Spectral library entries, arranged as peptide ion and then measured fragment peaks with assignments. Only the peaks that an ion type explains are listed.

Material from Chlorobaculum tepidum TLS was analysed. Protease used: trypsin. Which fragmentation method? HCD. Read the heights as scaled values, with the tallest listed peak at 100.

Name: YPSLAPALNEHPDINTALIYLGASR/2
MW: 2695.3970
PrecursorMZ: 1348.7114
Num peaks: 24
261.1240 5 b2
280.1644 7 internal PSL-H2O
298.1764 6 internal PSL
330.1449 11 b3-H2O
348.1537 8 b3
369.2132 22 internal PSLA
390.2108 12 y4
504.2821 12 a5
532.2759 8 b5
662.3281 12 internal PALNEH
666.3554 11 y6
779.4417 7 y7
892.5172 8 y8
1083.0729 27 y20++
1083.5718 54 y20++ M+1
1178.6488 14 y11
1193.5941 22 b11
1291.7380 25 y12
1340.2017 13 prec-NH3++
1503.8143 100 y14
1640.8734 24 y15
1769.9105 9 y16
1770.9265 12 y16 M+1
1883.9436 11 y17
Certainty: 99%